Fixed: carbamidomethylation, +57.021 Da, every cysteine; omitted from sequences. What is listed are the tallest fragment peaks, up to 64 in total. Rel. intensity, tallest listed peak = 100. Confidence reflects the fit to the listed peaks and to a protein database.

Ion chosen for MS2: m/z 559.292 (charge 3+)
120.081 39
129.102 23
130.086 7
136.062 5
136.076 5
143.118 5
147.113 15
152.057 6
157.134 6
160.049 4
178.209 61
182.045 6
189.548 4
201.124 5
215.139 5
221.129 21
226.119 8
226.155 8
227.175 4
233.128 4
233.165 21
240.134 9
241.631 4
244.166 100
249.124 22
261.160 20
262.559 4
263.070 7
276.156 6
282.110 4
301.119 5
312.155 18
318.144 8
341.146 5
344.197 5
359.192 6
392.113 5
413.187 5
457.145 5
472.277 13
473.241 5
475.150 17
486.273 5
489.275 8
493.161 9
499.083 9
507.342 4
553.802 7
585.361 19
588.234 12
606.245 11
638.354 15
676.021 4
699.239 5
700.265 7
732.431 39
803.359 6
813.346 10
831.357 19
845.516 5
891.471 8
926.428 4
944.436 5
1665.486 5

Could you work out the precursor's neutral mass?
By the relation M = (m/z − 1.00728) × 3, M is 1674.854 Da.

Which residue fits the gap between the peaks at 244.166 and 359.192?
The residue matching the gap of 115.026 is aspartate (D), residue mass 115.027.

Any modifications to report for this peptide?
Yes, namely oxidation on M2.

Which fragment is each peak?
ion	m/z
y1	147.113
y2	244.166
y3	359.192
y4	472.277
y5	585.361
y6	732.431
y7	845.516
b2	263.070
b3	392.113
b4	493.161
b5	606.245
b8	831.357
b9	944.436
y1-H2O	129.102
y1-NH3	130.086
y2-H2O	226.155
b4-H2O	475.150
b5-H2O	588.234
b8-H2O	813.346
b9-H2O	926.428
a8	803.359
internal TL	215.139
internal PGA	226.119
internal II	227.175
internal IF-CO	233.165
internal IF	261.160
internal PGAIF	486.273
internal FIID	489.275
immonium F	120.081

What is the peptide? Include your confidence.
DM[+15.9949]ETLPGAIFIIDPK [99%]

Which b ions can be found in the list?
b2, b3, b4, b5, b8 and b9.

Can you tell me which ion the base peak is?
Ion: y2. m/z: 244.166. Corresponds to the last 2 residues (PK), charge 1+.

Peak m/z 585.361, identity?
You are looking at y5 at m/z 585.361, which corresponds to the last 5 residues (IIDPK), charge 1+.

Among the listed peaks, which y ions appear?
y1, y2, y3, y4, y5, y6 and y7.